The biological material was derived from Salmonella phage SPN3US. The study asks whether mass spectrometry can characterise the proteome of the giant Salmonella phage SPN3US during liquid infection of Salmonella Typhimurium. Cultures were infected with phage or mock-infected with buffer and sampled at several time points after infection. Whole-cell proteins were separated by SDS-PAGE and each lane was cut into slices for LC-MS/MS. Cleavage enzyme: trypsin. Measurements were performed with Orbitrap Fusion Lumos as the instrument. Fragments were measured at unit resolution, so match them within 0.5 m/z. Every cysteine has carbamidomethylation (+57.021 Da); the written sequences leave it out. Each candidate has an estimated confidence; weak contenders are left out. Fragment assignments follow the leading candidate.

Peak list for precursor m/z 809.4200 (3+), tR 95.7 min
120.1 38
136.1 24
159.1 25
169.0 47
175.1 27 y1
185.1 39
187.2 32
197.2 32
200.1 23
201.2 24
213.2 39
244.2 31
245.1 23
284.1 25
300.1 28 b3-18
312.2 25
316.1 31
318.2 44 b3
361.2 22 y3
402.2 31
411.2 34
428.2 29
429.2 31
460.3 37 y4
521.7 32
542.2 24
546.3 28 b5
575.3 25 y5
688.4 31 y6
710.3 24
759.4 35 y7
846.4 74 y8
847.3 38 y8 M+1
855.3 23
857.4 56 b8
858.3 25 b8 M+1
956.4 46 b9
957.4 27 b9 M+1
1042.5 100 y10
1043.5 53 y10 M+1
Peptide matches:
- GLM[+15.9949]LDPDVVIADEPVSALDVSVR, secure
PTMs: oxidation on M3
Elemental formula: C105H176N26O37S
Theoretical neutral mass: 2425.2410 Da
Precursor error: -1.2 ppm
Matched intensity: 50%
Cleavages seen: 12 of 22
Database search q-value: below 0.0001
Observed mass: 2425.238 Da
Order not fixed by the main ion series: G1-M3, L4-D5, P6-V8, I10-E13, P14-V15, S21-V22